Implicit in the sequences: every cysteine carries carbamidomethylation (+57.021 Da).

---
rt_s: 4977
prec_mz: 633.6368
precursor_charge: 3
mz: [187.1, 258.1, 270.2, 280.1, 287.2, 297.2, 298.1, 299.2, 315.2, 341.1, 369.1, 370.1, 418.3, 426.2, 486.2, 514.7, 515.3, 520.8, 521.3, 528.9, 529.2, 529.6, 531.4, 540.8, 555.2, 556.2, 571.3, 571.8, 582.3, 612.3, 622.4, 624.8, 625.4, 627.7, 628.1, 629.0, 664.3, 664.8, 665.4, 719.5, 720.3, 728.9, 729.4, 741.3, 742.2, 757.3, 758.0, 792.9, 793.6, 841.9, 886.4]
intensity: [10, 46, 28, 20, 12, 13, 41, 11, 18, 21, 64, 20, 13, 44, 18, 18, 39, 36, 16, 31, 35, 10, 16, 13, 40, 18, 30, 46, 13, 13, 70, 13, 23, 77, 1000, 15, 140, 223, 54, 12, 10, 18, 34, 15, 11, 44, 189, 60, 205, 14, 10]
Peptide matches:
1. QWAGEGELGHDGMIASLK (prob. 0.99)
Modified residues: none | Calculated mass: 1897.8992 Da | Precursor mass error: -5.6 ppm | Backbone bonds with an ion: 4 of 17 | Species: Prymnesium parvum
Peak identities:
  298.1 b2-NH3
  369.1 b3-NH3
  370.1 b3-NH3 iso1
  426.2 b4-NH3
  555.2 b5-NH3
  556.2 b5-NH3 iso1
  571.3 y11^2+
  664.8 y13^2+
  757.3 y15^2+
  792.9 y16^2+

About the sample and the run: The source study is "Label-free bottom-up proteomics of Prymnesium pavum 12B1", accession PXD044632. Species: Prymnesium parvum. Experimental condition: strain: 12B1; material: lyophilized cell pellet; extract: tryptic peptides (urea/SDS lysate). Proteins were subjected to digestion with trypsin. How were the spectra acquired? On Orbitrap Fusion, using CID. Fragment tolerance: 0.5 m/z.